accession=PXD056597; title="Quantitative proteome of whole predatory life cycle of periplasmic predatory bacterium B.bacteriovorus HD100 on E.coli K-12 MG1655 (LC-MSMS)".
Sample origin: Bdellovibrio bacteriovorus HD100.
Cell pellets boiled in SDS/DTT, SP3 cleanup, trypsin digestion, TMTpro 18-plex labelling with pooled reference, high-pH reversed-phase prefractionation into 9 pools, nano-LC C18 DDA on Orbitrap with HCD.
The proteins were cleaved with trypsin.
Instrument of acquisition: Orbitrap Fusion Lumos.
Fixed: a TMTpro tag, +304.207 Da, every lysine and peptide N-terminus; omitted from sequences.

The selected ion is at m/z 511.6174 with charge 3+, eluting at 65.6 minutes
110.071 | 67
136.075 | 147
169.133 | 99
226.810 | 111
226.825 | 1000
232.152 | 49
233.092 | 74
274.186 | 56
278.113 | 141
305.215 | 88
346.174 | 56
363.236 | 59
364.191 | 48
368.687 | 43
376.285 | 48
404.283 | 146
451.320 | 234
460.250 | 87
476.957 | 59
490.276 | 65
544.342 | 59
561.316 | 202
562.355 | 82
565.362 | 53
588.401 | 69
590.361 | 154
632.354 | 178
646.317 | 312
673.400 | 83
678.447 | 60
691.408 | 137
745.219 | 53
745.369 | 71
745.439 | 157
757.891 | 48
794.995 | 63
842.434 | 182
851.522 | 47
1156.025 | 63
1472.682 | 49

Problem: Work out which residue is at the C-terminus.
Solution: Arginine, R.

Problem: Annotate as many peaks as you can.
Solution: 274.186 [y(2) +VR]; 460.250 [y(4) +GE]; 646.317 [y(6) +GE]; 842.434 [y(8) +PV]; 404.283 [b(1) +V]; 590.361 [b(2) +W]; 691.408 [b(3) +T]; 364.191 [y(7)-H2O++]; 673.400 [b(3)-H2O]; 376.285 [a(1)]; 305.215 [cleaved tag]

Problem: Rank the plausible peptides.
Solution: VWTPVGEGEVR
Estimated confidence: 99%

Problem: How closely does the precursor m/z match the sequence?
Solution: theoretical_mz=511.6179; error=-1.0 ppm.

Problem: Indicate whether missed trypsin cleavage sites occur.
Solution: No, none.